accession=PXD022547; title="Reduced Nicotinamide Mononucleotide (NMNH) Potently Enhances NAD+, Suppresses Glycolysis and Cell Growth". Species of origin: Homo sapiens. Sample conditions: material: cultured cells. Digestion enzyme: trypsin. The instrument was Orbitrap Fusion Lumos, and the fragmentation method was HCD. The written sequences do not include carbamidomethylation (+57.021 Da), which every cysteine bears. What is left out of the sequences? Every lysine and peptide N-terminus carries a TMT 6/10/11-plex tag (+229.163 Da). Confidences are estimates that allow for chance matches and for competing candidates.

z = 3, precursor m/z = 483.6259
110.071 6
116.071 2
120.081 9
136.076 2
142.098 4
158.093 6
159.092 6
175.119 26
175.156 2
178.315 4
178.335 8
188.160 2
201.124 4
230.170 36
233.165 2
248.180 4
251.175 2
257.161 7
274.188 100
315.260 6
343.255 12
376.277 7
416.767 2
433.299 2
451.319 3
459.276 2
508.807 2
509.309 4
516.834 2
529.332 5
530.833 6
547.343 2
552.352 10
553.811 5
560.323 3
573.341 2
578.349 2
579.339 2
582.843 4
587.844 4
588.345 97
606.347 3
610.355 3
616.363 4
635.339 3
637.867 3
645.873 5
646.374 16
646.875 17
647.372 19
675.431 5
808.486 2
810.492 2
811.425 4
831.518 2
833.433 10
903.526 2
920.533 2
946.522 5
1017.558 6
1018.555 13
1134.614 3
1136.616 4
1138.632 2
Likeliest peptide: LWSSKDVR (confident)
Modified residues: only the fixed ones
Calculated mass: 1447.8553 Da
Share of listed intensity explained: 59%
Cleavages seen: 6 of 7
Neutral mass: 1447.856 Da
Order taken from the database: S4-K5
Marked peaks: 175.119 y1 +R | 274.188 y2 +V | 920.533 y6 | 553.811 y7++ +W | 343.255 b1 +L | 529.332 b2 +W | 616.363 b3 +S | 530.833 b5++ +SK | 588.345 b6++ +D | 158.093 y1-NH3 | 257.161 y2-NH3 | 579.339 b6-H2O++ | 315.260 a1 | 560.323 int. SKD | 159.092 imm W | 230.170 tag ion